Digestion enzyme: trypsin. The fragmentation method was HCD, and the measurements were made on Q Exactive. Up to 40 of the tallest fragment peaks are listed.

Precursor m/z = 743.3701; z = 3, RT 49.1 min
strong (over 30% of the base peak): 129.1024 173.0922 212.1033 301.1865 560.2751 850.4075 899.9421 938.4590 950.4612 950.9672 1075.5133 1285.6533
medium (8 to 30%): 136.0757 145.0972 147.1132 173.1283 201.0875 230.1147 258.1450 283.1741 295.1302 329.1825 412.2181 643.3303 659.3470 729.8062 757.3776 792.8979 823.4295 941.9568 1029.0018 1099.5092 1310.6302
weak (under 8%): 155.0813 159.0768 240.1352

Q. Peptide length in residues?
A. 22 residues long.

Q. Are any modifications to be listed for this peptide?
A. Negative.

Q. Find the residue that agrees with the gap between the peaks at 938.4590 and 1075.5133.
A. Here the gap is 137.0543, a match for histidine (H) with its residue mass of 137.0589.

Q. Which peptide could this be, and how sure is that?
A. ATGVTVDANNPIHDSYGANALK (0.99)

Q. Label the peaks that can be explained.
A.
y18^2+ 13C: 950.9672
y18^2+: 950.4612
a4: 301.1865
y16^2+: 850.4075
b3-18: 212.1033
y17^2+: 899.9421
y10: 1075.5133
y12: 1285.6533
y1-18: 129.1024
y9: 938.4590
b2: 173.0922
y15^2+: 792.8979
imm Y: 136.0757
a2: 145.0972
y12^2+: 643.3303
y1: 147.1132
y8: 823.4295
b3: 230.1147
y18-17^2+: 941.9568
y14^2+: 757.3776
b4: 329.1825
internal TGV: 258.1450
y8^2+: 412.2181
b2-18: 155.0813
internal TGV-18: 240.1352
internal TG: 159.0768

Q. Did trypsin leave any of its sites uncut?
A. No.

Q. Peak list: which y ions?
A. y1, y8, y9, y10, y12, y14, y15, y16, y17 and y18.

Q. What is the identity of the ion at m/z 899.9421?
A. Peak m/z 899.9421 -> y17^2+: the last 17 residues (VDANNPIHDSYGANALK), charge 2+.

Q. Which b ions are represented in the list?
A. b2, b3 and b4.